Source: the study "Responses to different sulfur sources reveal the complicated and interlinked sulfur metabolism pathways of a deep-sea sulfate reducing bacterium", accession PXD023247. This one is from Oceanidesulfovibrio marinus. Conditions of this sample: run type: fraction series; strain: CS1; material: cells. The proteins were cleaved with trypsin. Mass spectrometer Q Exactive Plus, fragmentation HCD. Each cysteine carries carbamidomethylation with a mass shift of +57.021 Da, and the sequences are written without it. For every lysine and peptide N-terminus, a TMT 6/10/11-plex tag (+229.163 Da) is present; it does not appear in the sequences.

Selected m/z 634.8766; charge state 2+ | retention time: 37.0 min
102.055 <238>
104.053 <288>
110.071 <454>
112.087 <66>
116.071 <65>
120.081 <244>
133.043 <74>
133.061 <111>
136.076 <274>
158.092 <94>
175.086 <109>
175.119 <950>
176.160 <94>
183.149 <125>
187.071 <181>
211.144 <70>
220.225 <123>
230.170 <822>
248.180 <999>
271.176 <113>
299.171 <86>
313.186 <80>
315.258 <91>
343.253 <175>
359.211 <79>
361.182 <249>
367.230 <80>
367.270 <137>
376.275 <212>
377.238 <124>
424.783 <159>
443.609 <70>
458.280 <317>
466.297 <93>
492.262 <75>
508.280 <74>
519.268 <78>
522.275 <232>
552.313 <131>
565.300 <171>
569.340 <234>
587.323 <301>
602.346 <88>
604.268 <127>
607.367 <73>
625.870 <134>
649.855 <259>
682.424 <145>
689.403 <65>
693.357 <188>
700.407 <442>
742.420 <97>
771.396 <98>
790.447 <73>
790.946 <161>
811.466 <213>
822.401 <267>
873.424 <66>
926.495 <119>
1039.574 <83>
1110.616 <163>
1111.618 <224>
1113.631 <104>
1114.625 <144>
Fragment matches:
175.119 → y1+
230.170 → tag ion
700.407 → b4+
458.280 → b2+
587.323 → b3+
102.055 → immonium E
569.340 → y5+
811.466 → y7+
343.253 → b1+
682.424 → y6+
625.870 → precursor-H2O++
552.313 → y5-NH3+
926.495 → y8+
271.176 → y2-NH3+
158.092 → y1-NH3+
315.258 → a1+
112.087 → immonium R-NH3
Possible peptides:
  LDELPPSIR (99%)
Modified residues: only the fixed ones; Chemical formula: C54[13C]4H98N13[15N]O17; Intensity explained: 38%; Backbone bonds with an ion: 5 of 8; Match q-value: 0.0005; Measured neutral mass: 1267.739 Da